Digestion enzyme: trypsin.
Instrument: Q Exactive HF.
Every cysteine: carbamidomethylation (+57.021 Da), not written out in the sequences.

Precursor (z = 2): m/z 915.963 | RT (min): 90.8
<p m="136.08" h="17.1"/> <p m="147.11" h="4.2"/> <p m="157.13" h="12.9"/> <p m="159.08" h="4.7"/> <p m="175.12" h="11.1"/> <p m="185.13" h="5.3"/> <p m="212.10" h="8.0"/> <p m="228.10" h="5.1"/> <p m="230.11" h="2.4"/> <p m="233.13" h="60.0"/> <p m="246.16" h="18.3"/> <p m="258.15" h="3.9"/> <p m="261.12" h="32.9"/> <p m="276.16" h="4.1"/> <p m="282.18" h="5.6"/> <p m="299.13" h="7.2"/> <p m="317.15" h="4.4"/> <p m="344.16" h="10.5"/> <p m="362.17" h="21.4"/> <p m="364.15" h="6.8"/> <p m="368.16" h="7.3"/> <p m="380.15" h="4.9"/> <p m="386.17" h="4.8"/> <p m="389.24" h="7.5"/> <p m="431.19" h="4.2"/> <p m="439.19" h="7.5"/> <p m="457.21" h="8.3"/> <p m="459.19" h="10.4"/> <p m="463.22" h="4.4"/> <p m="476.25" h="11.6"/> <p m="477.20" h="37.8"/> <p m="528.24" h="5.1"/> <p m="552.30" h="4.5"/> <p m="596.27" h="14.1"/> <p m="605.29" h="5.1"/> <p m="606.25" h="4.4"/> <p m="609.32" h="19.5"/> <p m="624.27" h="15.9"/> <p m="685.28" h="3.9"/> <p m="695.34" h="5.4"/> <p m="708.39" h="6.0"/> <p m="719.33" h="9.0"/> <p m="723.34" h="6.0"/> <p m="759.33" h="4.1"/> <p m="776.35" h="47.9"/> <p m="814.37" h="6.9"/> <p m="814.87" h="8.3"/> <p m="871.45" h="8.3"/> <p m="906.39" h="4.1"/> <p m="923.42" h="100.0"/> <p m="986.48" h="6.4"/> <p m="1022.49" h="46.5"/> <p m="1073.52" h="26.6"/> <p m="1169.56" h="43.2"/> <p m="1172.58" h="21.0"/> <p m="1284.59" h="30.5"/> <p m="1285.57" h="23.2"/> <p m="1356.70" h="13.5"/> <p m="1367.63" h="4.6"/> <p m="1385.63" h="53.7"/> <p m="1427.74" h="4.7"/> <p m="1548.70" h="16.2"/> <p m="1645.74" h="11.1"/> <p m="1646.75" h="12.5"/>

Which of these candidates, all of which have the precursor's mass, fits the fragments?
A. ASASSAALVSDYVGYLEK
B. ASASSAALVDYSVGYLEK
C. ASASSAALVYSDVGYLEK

It is A, ASASSAALVSDYVGYLEK. Tally of matched b and y ions: 15 for A, 13 for B and 13 for C.

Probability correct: 0.99
Fragment annotation: {"imm. Y": 136.08, "y1": 147.11, "b2": 159.08, "b3-H2O": 212.10, "b3": 230.11, "y2-H2O": 258.15, "y2": 276.16, "b4-H2O": 299.13, "b4": 317.15, "b5-H2O": 386.17, "y3": 389.24, "b6-H2O": 457.21, "internal GYLE": 463.22, "b7-H2O": 528.24, "y4": 552.30, "y5": 609.32, "y6": 708.39, "y7": 871.45, "y8": 986.48, "y9": 1073.52, "y10": 1172.58, "y12": 1356.70, "y13": 1427.74}
Looks chimeric with: ALPYTDFVFGNETEAR [z=2] - y1 175.12, b2 185.13, y2 246.16, b3 282.18, y4 476.25, y5 605.29, y6 719.33, y7 776.35, y8 923.42, y9 1022.49, y10 1169.56, y11 1284.59, y12 1385.63, y13 1548.70, y14 1645.74